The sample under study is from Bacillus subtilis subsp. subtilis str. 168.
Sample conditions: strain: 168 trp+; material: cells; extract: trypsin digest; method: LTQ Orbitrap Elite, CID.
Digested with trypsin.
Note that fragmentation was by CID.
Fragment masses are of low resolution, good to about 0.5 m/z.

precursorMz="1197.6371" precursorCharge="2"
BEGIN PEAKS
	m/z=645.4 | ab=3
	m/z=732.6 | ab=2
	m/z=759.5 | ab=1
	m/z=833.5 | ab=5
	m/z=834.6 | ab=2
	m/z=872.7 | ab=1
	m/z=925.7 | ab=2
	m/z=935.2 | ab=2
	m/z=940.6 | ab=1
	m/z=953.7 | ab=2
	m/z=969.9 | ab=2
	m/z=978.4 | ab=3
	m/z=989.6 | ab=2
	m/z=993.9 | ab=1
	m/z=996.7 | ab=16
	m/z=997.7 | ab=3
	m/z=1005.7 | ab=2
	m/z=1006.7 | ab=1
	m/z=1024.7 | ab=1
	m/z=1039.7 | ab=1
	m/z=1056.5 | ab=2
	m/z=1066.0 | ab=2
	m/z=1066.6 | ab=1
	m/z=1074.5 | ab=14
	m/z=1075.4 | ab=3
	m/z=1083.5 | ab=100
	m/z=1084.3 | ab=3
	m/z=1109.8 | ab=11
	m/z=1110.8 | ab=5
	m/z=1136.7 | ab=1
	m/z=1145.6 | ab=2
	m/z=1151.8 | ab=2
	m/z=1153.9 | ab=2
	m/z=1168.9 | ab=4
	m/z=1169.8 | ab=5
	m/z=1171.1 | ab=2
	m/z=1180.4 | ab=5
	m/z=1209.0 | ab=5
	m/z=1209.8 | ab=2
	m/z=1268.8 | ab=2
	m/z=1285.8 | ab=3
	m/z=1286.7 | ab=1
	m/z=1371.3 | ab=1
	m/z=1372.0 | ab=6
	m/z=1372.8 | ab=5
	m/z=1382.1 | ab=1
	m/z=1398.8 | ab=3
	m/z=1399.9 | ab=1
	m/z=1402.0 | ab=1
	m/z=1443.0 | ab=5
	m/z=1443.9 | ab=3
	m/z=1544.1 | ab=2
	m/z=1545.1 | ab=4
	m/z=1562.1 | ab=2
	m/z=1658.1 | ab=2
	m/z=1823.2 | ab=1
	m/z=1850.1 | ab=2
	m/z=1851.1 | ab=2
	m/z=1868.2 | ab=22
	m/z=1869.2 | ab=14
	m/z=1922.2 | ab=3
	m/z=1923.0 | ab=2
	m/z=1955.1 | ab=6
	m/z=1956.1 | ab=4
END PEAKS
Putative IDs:
  TQPLSPLNTAYVIYTSGSTGVPK (99%)
Elemental formula: C108H172N26O35
Calculated monoisotopic mass: 2393.2478 Da
Mass error: +4.9 ppm
Intensity explained: 76%
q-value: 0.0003
Residues whose order the peaks leave open: T1-Q2, P3-L4, P6-L7, N8-T9, Y14-S16, G17-K23
Fragment annotation: 645.4 -> y7; 996.7 -> y10; 997.7 -> y10 M+1; 1074.5 -> y21-H2O^2+; 1083.5 -> y21^2+; 1109.8 -> y11; 1110.8 -> y11 M+1; 1168.9 -> b11-H2O; 1169.8 -> b11-NH3; 1209.0 -> y12; 1285.8 -> b12; 1286.7 -> b12 M+1; 1372.0 -> y13; 1372.8 -> y13 M+1; 1398.8 -> b13; 1399.9 -> b13 M+1; 1443.0 -> y14; 1443.9 -> y14 M+1; 1545.1 -> b14-NH3; 1658.1 -> y16; 1850.1 -> y18-H2O; 1868.2 -> y18; 1869.2 -> y18 M+1; 1955.1 -> y19; 1956.1 -> y19 M+1